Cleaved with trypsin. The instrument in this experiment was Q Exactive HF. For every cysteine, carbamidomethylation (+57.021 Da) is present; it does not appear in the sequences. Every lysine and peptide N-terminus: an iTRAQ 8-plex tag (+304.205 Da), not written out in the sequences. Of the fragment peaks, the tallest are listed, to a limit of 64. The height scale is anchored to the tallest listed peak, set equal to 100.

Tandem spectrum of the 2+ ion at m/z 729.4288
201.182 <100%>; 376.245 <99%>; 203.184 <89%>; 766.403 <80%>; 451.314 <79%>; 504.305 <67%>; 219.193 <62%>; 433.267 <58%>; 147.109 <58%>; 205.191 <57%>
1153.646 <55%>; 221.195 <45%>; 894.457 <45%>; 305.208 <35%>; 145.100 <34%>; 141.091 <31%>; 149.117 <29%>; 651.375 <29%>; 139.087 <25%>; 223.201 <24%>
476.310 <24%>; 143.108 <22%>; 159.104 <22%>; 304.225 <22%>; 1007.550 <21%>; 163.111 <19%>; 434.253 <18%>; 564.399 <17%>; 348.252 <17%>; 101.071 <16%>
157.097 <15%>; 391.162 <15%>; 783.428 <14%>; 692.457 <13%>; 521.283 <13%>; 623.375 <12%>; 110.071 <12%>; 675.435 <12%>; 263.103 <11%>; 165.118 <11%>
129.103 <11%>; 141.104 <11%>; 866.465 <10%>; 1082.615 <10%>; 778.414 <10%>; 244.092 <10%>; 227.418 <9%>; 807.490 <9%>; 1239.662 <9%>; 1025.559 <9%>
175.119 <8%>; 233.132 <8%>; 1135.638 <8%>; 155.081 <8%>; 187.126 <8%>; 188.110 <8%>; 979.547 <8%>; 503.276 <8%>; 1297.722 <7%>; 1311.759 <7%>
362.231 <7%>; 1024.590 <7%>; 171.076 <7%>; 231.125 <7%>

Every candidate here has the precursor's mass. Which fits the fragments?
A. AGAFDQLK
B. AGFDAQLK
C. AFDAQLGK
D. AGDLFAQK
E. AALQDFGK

The peptide is AGAFDQLK (A).

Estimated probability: 99%
What each peak is: imm. Q at 101.071, a1 at 348.252, b1 at 376.245, internal FDQ at 391.162, b2 at 433.267, y1 at 451.314, a3 at 476.310, b3 at 504.305, y2 at 564.399, a4 at 623.375, b4 at 651.375, y3-NH3 at 675.435, y3 at 692.457, b5 at 766.403, y4 at 807.490, a6 at 866.465, b6 at 894.457, a7 at 979.547, b7 at 1007.550, y7 at 1082.615